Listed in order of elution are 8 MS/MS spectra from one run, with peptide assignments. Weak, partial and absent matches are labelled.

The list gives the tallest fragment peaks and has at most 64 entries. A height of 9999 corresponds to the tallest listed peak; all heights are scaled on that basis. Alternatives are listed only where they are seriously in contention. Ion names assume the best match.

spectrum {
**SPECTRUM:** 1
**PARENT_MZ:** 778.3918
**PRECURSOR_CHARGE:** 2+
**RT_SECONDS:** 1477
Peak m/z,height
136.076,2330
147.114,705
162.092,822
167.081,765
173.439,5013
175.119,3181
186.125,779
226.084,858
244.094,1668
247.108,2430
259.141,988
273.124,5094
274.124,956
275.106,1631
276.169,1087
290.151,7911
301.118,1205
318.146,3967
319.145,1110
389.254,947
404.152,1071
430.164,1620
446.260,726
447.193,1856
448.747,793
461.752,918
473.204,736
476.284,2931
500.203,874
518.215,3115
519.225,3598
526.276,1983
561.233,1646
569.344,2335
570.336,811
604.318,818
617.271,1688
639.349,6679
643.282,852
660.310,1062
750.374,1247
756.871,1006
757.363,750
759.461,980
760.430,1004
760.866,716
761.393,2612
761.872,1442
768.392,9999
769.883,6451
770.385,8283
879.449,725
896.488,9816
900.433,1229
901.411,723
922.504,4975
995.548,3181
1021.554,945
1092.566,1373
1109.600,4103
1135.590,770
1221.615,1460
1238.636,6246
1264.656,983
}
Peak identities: 136.076 (imm. Y), 175.119 (y1), 226.084 (int(EN-H2O)), 244.094 (int(EN)), 259.141 (y2-NH3), 276.169 (y2), 290.151 (a2), 301.118 (b2-NH3), 318.146 (b2), 389.254 (y3), 430.164 (b3-NH3), 447.193 (b3), 448.747 (y7++), 476.284 (y4), 561.233 (b4), 639.349 (y5), 643.282 (b5-NH3), 660.310 (b5), 750.374 (y6-H2O), 768.392 (y6), 769.883 (parent-NH3++), 770.385 (b6-H2O), 896.488 (y7), 995.548 (y8), 1092.566 (y9-NH3), 1109.600 (y9), 1221.615 (y10-NH3), 1238.636 (y10)
First choice: [Delta:H(2)C(2)]-QYENVKEYSLTR (strong, 85%)
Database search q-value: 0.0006 | Neutral mass: 1554.769 Da

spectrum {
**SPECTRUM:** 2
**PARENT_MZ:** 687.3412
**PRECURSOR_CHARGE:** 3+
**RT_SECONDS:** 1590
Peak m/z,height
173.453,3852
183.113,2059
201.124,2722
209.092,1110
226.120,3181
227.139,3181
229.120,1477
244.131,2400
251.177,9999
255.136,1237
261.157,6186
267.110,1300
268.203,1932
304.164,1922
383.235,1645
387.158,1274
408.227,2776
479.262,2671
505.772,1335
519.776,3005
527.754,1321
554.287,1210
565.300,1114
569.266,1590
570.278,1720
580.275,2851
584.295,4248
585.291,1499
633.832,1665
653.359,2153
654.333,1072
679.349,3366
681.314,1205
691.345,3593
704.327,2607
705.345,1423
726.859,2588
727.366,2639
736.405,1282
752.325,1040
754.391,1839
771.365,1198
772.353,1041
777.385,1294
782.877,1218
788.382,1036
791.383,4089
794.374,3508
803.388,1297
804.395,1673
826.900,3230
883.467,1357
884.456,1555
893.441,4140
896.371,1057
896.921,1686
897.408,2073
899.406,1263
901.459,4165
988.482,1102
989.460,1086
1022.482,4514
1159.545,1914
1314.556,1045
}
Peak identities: 183.113 (b3-H2O++), 201.124 (int(VT)), 229.120 (int(EV)), 244.131 (y2-NH3), 251.177 (b2-NH3), 261.157 (y2), 267.110 (int(HE)), 268.203 (b2), 383.235 (b3), 408.227 (y3), 479.262 (y4), 519.776 (b9++), 554.287 (b5), 580.275 (y10++), 584.295 (b10++), 633.832 (b11++), 653.359 (b6), 679.349 (y6), 691.345 (b12++), 704.327 (y12++), 726.859 (b13++), 727.366 (b13++ 13C), 736.405 (b7-H2O), 782.877 (b14-NH3++), 791.383 (b14++), 794.374 (y7), 826.900 (b15++), 883.467 (b8-H2O), 884.456 (b8-NH3), 893.441 (y8), 896.921 (y16++), 1022.482 (y9), 1159.545 (y10)
First choice: [Delta:H(2)C(2)]-LKDNGVTFHEVDAEAFNK (moderate, 70%)
Neutral mass: 2059.002 Da

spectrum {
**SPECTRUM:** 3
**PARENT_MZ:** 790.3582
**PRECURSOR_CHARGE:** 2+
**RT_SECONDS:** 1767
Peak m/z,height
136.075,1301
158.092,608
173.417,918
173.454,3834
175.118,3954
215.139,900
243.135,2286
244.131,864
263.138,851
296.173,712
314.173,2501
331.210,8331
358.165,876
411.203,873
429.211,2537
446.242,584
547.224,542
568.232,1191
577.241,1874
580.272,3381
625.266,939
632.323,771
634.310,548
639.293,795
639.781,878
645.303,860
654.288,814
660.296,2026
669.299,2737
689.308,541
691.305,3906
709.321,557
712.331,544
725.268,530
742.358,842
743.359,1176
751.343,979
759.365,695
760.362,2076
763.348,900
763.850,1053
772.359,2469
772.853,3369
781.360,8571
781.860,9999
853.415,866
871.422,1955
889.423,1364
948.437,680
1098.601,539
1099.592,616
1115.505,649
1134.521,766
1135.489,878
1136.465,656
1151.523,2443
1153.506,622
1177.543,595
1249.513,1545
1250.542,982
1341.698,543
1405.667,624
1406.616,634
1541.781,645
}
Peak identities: nothing assigned
First choice: no confident match
Neutral mass: 1578.702 Da

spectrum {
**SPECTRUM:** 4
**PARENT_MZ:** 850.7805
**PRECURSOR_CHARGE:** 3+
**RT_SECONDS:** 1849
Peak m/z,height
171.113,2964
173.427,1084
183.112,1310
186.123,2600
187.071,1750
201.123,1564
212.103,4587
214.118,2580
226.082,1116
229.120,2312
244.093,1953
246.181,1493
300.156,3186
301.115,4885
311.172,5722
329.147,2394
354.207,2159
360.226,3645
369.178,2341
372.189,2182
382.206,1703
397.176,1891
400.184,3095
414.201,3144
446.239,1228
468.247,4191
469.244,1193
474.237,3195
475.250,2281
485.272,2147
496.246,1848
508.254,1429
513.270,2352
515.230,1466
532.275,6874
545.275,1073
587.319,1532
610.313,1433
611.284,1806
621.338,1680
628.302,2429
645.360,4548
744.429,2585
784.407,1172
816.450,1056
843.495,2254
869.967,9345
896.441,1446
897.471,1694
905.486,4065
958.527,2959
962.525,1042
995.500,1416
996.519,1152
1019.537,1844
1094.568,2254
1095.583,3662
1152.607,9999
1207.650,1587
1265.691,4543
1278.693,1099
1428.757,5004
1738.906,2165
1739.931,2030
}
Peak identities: 171.113 (b2), 186.123 (int(NV-CO)), 187.071 (int(GE)), 201.123 (int(DI-CO)), 212.103 (int(PN)), 214.118 (int(NV)), 226.082 (int(EN-H2O)), 229.120 (int(DI)), 244.093 (int(EN)), 246.181 (y2), 300.156 (b3), 301.115 (int(GEN)), 311.172 (int(PNV)), 329.147 (int(NVD)), 360.226 (y3), 397.176 (b4-NH3), 400.184 (int(GENV)), 414.201 (b4), 474.237 (int(PNVY)), 475.250 (y4), 485.272 (a5), 496.246 (b5-NH3), 513.270 (b5), 532.275 (y5), 587.319 (int(PNVYI)), 628.302 (b6), 645.360 (y6), 744.429 (y7), 843.495 (y8), 869.967 (y16++), 905.486 (y17++), 958.527 (y9), 1019.537 (y19++), 1095.583 (y10), 1152.607 (y11), 1265.691 (y12), 1428.757 (y13), 1738.906 (y16)
First choice: IGENVDIAPNVYIGHDVVIGN[Deamidated]NVK (strong, 90%); else IGENVDIAPNVYIGHDVVIGNN[Deamidated]VK (very weak, 5%)
The doubt is over which residue is modified.
Molecular formula: C113H180N30O37 | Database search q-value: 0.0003 | Neutral mass: 2549.320 Da

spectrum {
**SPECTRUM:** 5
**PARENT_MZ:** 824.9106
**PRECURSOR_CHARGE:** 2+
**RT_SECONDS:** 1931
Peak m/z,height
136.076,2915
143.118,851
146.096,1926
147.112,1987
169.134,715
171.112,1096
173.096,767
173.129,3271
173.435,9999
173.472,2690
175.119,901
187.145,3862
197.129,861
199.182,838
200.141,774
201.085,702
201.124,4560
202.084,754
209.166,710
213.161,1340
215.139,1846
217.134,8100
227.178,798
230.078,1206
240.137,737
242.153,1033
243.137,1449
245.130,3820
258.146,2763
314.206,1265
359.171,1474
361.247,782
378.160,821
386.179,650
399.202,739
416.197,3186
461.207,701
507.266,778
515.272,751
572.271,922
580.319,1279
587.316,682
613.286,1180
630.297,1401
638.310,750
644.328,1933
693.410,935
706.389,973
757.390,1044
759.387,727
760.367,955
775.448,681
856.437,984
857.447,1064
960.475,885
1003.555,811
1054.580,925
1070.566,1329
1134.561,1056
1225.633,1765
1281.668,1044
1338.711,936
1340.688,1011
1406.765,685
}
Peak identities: 136.076 (imm. Y), 147.112 (y1), 217.134 (a2), 245.130 (b2), 359.171 (b3), 416.197 (b4), 507.266 (y5), 515.272 (b5), 630.297 (b6), 644.328 (y6), 693.410 (y7-CH4SO), 757.390 (y7), 1070.566 (y10-CH4SO), 1134.561 (y10)
First choice: [Delta:H(2)C(2)]-AFNGVDYVIHAAAM[Oxidation]K (strong, 85%)
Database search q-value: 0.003 | Neutral mass: 1647.807 Da

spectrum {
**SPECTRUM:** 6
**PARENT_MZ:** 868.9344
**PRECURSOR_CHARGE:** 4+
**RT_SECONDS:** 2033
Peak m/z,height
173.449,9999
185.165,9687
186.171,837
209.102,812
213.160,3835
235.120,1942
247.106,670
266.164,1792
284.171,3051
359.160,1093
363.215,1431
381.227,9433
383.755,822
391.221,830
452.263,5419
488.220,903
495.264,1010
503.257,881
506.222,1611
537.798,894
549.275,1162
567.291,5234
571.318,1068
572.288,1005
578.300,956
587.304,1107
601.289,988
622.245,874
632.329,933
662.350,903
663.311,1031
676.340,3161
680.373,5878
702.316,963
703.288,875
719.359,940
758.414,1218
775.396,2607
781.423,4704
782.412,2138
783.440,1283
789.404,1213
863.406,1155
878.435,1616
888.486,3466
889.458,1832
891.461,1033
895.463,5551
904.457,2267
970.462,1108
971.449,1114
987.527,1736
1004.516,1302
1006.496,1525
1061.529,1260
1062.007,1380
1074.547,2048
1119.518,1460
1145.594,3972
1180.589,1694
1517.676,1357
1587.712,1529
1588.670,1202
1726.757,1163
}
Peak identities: 185.165 (a2), 209.102 (int(HA)), 213.160 (b2), 235.120 (int(PH)), 266.164 (y2-H2O), 284.171 (y2), 359.160 (int(N[Deamidated]DK)), 363.215 (y3-H2O), 381.227 (y3), 391.221 (y7++), 452.263 (y4), 503.257 (y9-H2O++), 506.222 (int(N[Deamidated]DKF)), 549.275 (y5-H2O), 567.291 (y5), 571.318 (b5), 578.300 (b11-H2O++), 587.304 (b11++), 662.350 (y6-H2O), 680.373 (y6), 775.396 (b7), 781.423 (y7), 878.435 (y8-NH3), 888.486 (b8), 895.463 (y8), 1006.496 (y9-NH3)
First choice: VLN[Deamidated]DKFGIVEGLM[Oxidation]TTIHAYTNDQNTLDAPHK (moderate, 75%)
Neutral mass: 3471.708 Da

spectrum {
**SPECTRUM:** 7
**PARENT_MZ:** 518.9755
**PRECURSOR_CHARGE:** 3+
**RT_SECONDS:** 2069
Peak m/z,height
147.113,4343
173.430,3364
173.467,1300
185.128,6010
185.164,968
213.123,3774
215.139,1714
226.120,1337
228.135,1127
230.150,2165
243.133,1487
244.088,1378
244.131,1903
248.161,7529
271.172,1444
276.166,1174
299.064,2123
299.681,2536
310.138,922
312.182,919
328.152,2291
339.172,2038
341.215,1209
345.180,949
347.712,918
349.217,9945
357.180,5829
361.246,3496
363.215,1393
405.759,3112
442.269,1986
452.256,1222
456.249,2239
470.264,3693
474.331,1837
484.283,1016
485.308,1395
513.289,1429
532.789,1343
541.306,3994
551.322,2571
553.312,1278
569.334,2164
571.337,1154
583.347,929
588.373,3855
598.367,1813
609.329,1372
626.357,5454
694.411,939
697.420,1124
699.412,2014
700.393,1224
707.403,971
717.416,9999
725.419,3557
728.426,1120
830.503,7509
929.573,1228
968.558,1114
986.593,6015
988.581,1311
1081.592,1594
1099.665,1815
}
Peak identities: 147.113 (y1), 185.128 (a2), 213.123 (b2), 215.139 (int(LT)), 228.135 (int(NL)), 230.150 (y2-H2O), 243.133 (int(IE)), 244.131 (int(DK)), 248.161 (y2), 276.166 (b5-H2O++), 310.138 (b3-H2O), 328.152 (b3), 357.180 (int(IEN)), 361.246 (y3), 363.215 (b7++), 442.269 (int(NLLT)), 456.249 (b4), 470.264 (int(IENL)), 474.331 (y4), 484.283 (b9++), 532.789 (b10-NH3++), 541.306 (b10++), 551.322 (b5-H2O), 569.334 (b5), 588.373 (y5), 609.329 (b6-NH3), 626.357 (b6), 699.412 (y6-H2O), 700.393 (y6-NH3), 707.403 (b7-H2O), 717.416 (y6), 725.419 (b7), 830.503 (y7), 929.573 (y8), 986.593 (y9), 1081.592 (b10), 1099.665 (y10)
First choice: [Delta:H(2)C(2)]-VSDKIGVIENLLTK (moderate, 75%)
Neutral mass: 1553.905 Da

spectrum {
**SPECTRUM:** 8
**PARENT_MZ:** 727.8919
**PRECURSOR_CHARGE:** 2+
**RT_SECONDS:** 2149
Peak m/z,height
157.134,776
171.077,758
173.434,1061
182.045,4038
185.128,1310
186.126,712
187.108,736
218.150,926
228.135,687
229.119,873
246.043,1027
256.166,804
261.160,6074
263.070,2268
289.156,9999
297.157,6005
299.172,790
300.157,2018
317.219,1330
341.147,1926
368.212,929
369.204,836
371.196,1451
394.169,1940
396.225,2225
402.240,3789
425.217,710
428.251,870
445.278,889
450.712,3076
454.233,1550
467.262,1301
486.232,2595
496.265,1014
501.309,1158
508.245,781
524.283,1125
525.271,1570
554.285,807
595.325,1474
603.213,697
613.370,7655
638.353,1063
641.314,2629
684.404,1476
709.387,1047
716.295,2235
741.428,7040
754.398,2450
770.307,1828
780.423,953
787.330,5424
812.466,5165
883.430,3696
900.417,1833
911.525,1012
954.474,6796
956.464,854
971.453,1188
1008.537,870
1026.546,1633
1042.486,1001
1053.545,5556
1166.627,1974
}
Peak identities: 261.160 (a2), 289.156 (b2), 300.157 (int(VAE)), 369.204 (y3), 402.240 (b3), 501.309 (b4), 554.285 (y5), 641.314 (y6), 754.398 (y7), 883.430 (y8), 954.474 (y9), 1053.545 (y10), 1166.627 (y11)
First choice: [Acetyl]-VFIVAEISANHGR (moderate, 70%)
Neutral mass: 1453.769 Da

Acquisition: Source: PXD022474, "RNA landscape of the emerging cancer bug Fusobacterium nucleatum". Species sampled: Fusobacterium nucleatum subsp. nucleatum ATCC 23726. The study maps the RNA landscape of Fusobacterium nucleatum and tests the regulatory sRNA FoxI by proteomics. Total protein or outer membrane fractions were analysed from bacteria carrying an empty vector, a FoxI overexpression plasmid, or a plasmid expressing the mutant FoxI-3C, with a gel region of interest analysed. Experimental condition: strain: ATCC 23726. The digestion used trypsin. The mass spectrometer used was Orbitrap Fusion, with HCD as the fragmentation method.